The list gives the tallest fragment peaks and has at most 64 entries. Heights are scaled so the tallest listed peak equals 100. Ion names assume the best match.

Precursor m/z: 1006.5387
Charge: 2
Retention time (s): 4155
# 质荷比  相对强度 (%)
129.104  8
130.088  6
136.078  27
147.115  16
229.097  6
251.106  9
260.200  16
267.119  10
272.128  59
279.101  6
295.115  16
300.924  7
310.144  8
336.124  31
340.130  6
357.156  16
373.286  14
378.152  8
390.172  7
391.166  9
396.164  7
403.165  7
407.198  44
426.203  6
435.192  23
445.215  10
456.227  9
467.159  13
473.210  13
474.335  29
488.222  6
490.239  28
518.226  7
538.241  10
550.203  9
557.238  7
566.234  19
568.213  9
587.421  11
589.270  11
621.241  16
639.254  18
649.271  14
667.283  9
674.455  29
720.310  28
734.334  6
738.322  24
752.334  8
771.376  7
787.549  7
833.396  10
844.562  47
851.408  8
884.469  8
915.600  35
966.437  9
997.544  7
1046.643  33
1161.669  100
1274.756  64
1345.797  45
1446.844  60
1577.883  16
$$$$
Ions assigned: 129.104 = a2, 130.088 = y1-NH3, 136.078 = imm. Y, 147.115 = y1, 251.106 = int(DY-CO), 260.200 = y2, 267.119 = int(YM-CO), 272.128 = b3, 279.101 = int(DY), 295.115 = int(YM), 336.124 = int(GDY), 373.286 = y3, 378.152 = int(YMT-H2O), 396.164 = int(YMT), 407.198 = a4, 435.192 = b4, 474.335 = y4, 538.241 = a5, 566.234 = b5, 587.421 = y5, 649.271 = b6-H2O, 667.283 = b6, 674.455 = y6, 720.310 = b7-H2O, 738.322 = b7, 833.396 = b8-H2O, 844.562 = y8, 851.408 = b8, 915.600 = y9, 966.437 = b9, 1046.643 = y10, 1161.669 = y11, 1274.756 = y12, 1345.797 = y13, 1446.844 = y14, 1577.883 = y15
Rank 1: VGDYMTAIDMAGLSLTLIK
Match probability: 0.99
PTMs: none | Elemental formula: C89H150N20O28S2 | Calculated mass: 2011.0370 Da | Precursor mass error: +12.8 ppm | Bond coverage: 15 of 18 | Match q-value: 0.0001 | Source protein: Dihydroxyacetone kinase subunit DhaK (dhaK, A0AAW9KC19) | Residues: 292-310 | Protein's organism: Carnobacterium maltaromaticum | Neutral mass: 2011.063 Da | Residues the ladder does not order: V1-D3, G12-L13

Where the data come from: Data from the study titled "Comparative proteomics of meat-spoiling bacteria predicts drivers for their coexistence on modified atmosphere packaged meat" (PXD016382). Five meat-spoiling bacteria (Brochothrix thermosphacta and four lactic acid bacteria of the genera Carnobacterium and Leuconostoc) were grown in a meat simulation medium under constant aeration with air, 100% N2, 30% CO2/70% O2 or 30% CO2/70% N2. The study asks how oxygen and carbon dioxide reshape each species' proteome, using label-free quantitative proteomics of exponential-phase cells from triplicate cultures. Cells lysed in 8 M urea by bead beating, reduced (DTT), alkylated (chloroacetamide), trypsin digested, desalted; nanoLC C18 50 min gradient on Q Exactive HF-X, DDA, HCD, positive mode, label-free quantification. The sample was digested using trypsin. Mass spectrometer: Q Exactive HF-X. Fragmentation method: HCD.